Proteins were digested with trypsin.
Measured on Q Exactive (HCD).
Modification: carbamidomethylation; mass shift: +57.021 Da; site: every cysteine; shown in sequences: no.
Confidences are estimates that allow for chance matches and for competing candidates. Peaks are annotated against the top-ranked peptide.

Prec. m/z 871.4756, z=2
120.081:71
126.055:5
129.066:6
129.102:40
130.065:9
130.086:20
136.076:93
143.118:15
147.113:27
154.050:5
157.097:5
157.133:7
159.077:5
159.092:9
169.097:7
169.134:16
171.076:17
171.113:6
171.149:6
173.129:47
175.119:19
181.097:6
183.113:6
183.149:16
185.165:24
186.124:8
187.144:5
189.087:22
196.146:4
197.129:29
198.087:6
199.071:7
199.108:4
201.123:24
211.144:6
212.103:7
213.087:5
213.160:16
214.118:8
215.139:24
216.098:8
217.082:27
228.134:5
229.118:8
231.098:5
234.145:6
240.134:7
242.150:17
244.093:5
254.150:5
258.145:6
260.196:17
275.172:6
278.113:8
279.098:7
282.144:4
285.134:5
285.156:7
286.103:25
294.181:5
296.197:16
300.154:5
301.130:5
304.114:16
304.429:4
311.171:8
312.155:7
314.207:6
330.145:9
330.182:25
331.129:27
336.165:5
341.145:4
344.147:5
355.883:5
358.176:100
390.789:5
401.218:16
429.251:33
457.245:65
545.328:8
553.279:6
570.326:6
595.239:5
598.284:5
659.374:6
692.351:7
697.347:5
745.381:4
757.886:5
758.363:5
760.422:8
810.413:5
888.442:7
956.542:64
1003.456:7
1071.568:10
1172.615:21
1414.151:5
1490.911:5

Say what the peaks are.
147.11 [y1 +K]; 260.20 [y2 +L]; 545.33 [y5 +EGV]; 659.37 [y6 +N]; 760.42 [y7 +T]; 956.54 [y9 +PV]; 1071.57 [y10 +D]; 1172.62 [y11 +T]; 358.18 [b3 +[Gln->pyro-Glu]-QFV]; 457.25 [b4 +V]; 570.33 [b5 +I]; 129.10 [y1-H2O]; 130.09 [y1-NH3]; 341.15 [b3-NH3]; 330.18 [a3]; 429.25 [a4]; 296.20 [internal VIT-H2O]; 312.16 [internal DPV]; 314.21 [internal VIT]; 598.28 [internal PVTNEG]; 120.08 [imm. F]

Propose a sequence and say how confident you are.
1. [Gln->pyro-Glu]-QFVVITDPVTNEGVLK: 99%